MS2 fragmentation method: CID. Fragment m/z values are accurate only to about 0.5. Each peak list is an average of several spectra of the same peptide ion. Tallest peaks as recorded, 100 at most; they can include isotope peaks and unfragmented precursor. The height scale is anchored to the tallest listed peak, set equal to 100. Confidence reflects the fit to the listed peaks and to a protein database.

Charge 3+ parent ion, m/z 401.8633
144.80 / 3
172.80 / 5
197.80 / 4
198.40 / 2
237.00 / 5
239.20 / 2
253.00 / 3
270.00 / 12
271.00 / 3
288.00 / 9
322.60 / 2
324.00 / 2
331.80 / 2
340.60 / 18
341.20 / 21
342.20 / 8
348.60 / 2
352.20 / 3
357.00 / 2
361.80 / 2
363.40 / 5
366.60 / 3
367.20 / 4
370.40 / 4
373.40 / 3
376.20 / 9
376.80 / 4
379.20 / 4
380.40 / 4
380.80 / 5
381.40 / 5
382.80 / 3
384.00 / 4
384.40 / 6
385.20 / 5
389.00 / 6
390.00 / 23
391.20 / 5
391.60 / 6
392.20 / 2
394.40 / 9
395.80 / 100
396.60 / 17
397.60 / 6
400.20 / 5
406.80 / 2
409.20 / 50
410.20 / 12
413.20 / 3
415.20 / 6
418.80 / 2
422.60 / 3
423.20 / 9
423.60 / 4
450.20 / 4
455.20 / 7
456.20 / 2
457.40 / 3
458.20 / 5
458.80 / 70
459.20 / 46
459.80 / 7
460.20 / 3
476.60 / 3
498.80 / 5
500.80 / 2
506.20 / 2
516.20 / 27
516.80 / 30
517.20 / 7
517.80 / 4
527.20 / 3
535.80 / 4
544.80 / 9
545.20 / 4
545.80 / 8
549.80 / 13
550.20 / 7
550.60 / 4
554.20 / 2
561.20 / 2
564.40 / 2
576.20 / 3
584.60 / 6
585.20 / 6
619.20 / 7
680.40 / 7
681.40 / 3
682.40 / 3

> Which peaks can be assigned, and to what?
341.20 y3
455.20 y4
680.40 y6
340.60 y6^2
409.20 y7^2
458.80 y8^2
516.20 y9^2
544.80 y10^2
288.00 b3
270.00 b3-H2O
423.20 b8-H2O^2
395.80 precursor-H2O^3
456.20 y4 isotope
681.40 y6 isotope

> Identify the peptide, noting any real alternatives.
#1 DGDVHPQNPPK 0.99

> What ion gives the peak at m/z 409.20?
The peak at m/z 409.20 is assigned to y7^2, which represents the last 7 residues (HPQNPPK), charge 2+.